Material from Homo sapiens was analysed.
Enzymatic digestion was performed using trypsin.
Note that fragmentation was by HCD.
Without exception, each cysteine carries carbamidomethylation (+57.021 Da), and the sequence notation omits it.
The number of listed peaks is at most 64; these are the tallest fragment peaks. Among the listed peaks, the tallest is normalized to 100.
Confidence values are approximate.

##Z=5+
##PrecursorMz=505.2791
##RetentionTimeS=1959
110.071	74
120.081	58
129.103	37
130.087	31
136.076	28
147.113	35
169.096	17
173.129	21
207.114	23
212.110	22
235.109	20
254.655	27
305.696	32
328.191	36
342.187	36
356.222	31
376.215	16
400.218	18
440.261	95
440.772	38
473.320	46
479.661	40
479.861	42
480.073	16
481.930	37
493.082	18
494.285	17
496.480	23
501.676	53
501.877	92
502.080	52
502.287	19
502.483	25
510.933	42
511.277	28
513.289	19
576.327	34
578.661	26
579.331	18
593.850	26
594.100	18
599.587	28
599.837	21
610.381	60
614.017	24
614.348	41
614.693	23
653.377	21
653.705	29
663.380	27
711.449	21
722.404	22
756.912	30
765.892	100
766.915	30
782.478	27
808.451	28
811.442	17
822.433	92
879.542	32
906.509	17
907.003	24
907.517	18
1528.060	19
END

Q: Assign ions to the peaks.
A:
110.071	H immonium
120.081	F immonium
129.103	y1-H2O
130.087	y1-NH3
147.113	y1
169.096	internal PA
212.110	b3^2
305.696	y5^2
342.187	b5^2
356.222	y6^2
440.261	y8^2
473.320	y4
481.930	b11^3
501.676	precursor-H2O^5
501.877	precursor-NH3^5
502.080	precursor-NH3^5 isotope
510.933	b12^3
576.327	y15^3
610.381	y5
614.017	y16^3
614.348	y16^3 isotope
765.892	b12^2
782.478	y7
811.442	y14-H2O^2
822.433	b13^2

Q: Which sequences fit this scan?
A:
1. HRELFLSRQFESLPATHIRGK: near certain, 99%

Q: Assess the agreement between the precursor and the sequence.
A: The mass error is -3.0 ppm, as the calculated m/z is 505.2806.

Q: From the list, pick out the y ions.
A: y1, y4, y5, y6, y7, y8, y15 and y16.

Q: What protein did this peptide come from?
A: Metastasis-associated protein MTA2 (MTA2, O94776), residues 85 to 105.